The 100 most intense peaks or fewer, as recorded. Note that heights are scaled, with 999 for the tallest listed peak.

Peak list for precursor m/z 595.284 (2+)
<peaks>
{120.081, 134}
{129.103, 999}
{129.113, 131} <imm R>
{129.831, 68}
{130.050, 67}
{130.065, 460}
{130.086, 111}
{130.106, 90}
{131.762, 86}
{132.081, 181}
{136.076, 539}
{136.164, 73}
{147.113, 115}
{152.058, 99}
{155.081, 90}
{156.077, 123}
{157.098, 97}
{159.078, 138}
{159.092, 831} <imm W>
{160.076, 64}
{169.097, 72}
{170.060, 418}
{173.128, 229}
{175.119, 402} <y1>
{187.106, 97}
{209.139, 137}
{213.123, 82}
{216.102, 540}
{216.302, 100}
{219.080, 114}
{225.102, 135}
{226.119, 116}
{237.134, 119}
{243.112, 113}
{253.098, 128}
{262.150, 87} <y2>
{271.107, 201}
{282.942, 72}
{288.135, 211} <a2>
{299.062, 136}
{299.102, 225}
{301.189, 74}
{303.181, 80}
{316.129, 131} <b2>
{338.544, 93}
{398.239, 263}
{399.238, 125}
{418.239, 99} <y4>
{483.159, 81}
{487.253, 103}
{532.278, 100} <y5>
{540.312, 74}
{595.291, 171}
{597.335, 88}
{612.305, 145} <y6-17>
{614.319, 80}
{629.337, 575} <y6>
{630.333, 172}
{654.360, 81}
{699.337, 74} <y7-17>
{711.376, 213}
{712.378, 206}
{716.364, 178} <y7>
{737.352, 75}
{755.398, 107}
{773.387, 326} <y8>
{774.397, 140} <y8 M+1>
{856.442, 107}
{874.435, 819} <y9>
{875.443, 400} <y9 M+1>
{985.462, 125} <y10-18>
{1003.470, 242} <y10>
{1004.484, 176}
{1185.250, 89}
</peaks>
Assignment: WETGSPNGVSR (prob. 99%)
Modified residues: none | Monoisotopic mass: 1188.5523 Da | Matched intensity: 36% | Residues the ladder does not order: G8-V9

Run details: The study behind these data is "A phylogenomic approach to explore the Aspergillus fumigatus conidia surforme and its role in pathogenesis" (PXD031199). Sample conditions: material: conidial surface peptides (trypsin shaving); medium: potato dextrose agar. Cleavage enzyme: trypsin. Mass spectrometer: Q Exactive HF.